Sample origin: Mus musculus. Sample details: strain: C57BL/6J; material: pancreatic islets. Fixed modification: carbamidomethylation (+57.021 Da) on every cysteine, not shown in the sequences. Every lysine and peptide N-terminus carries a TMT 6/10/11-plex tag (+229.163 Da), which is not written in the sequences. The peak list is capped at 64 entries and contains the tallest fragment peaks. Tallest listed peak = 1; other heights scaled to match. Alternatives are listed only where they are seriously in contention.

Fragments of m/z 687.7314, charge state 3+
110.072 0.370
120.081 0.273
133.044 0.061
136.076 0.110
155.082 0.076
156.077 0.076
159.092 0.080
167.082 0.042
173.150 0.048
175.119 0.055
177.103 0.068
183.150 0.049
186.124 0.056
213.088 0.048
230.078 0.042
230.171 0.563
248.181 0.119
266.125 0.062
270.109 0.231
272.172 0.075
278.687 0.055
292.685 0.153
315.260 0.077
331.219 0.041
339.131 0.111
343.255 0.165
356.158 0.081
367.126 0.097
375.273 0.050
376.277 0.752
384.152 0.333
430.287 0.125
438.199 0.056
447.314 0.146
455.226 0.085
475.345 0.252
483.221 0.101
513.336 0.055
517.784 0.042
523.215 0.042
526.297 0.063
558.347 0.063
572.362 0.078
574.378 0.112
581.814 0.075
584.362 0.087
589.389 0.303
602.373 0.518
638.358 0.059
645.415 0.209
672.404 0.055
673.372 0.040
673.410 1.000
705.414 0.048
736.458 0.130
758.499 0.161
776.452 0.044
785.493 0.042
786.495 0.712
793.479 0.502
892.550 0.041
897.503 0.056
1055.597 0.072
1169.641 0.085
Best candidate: none found